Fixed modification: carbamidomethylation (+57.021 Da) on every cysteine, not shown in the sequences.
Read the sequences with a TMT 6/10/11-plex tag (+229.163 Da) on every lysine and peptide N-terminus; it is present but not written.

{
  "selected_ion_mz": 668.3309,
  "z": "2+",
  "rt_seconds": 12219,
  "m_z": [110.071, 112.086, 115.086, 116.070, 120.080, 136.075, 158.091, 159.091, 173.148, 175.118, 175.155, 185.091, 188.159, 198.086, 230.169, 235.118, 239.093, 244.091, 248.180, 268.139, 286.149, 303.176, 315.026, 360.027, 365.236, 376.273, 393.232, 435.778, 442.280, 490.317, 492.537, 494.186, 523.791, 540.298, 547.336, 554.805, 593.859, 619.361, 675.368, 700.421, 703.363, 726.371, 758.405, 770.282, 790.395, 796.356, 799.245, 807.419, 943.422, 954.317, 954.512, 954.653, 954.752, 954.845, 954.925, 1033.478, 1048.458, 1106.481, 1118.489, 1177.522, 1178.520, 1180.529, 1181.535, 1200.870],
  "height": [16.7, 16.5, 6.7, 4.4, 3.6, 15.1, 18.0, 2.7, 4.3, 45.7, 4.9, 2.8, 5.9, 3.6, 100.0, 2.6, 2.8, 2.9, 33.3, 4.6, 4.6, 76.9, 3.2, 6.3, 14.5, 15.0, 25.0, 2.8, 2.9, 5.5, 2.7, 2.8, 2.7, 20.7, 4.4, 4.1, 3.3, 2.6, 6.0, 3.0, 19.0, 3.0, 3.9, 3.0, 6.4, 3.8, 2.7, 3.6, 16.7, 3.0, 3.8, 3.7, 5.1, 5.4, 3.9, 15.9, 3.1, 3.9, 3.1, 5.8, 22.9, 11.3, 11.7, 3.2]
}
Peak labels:
175.12,y1
303.18,y3
796.36,y7
943.42,y8
393.23,b1
540.30,b2
703.36,b3
790.40,b4
1033.48,b6
158.09,y1-17
286.15,y3-17
365.24,a1
675.37,a3
244.09,int(QD)
494.19,int(YSQD)
112.09,imm(R-17)
120.08,imm(F)
136.08,imm(Y)
230.17,whole tag
Call: YFYSQDGAR
Estimated confidence: 99%
Elemental formula: C58[13C]4H87N14[15N]O18 | Mass error: +1.1 ppm | Bonds covered: 6 of 8 | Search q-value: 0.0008 | Source protein: Radial spoke head protein 9 homolog (RSP9, Q27YU5) | Residues: 82-90 | Species: Chlamydomonas reinhardtii | Measured neutral mass: 1334.647 Da | Order not shown by the fragments: Q5-D6, G7-A8

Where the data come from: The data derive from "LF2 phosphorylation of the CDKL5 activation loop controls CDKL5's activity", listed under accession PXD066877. In terms of species, the sample is from Chlamydomonas reinhardtii. Sample details: method: TMT 6-plex, Q Exactive Plus. Digestion was done with trypsin. Fragmentation was carried out by HCD.